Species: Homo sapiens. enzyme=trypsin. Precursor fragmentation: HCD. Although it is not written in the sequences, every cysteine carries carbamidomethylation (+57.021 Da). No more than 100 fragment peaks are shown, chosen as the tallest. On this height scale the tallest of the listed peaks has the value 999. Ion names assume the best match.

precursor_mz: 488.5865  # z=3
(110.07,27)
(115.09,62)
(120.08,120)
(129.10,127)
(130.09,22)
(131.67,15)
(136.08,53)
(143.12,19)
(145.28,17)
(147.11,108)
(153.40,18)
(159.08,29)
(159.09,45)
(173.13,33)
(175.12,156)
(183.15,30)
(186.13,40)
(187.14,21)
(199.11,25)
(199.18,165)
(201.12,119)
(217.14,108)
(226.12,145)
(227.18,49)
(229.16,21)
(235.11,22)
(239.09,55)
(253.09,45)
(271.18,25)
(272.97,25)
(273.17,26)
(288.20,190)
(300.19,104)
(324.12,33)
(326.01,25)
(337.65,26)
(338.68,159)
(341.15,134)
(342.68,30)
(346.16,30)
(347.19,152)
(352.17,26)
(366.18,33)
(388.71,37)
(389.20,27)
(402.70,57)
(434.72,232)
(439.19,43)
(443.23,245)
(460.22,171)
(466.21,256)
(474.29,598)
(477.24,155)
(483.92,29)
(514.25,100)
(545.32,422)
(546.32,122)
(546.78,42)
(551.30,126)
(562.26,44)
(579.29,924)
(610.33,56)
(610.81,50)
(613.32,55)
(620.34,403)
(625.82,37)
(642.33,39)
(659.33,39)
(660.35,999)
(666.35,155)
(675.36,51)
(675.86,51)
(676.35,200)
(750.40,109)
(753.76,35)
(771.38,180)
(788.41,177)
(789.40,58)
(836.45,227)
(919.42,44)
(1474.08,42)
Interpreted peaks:
mz,ion
175.12,y1
288.20,y2
474.29,y3
545.32,y4
273.17,y4++
660.35,y5
788.41,y6
443.23,y7++
625.82,y10++
675.36,y11++
466.21,b4
579.29,b5
676.35,b6
338.68,b6++
402.70,b7++
919.42,b8
460.22,b8++
271.18,y2-NH3
642.33,y5-H2O
771.38,y6-NH3
434.72,y7-NH3++
666.35,y11-H2O++
562.26,b5-NH3
186.13,a2
551.30,a5
226.12,internal PQ
253.09,internal HD
341.15,internal PQD
366.18,internal HDL
110.07,Imm-H
159.09,Imm-W
675.86,y11++ 13C
Leading candidate: NVHDLPQDAWLR - 0.99
Mods: none | Calculated mass: 1462.7317 Da | Precursor mass error: +4.1 ppm | Cleavages seen: 10 of 11 | Taxon: Homo sapiens | Order not shown by the fragments: H3-D4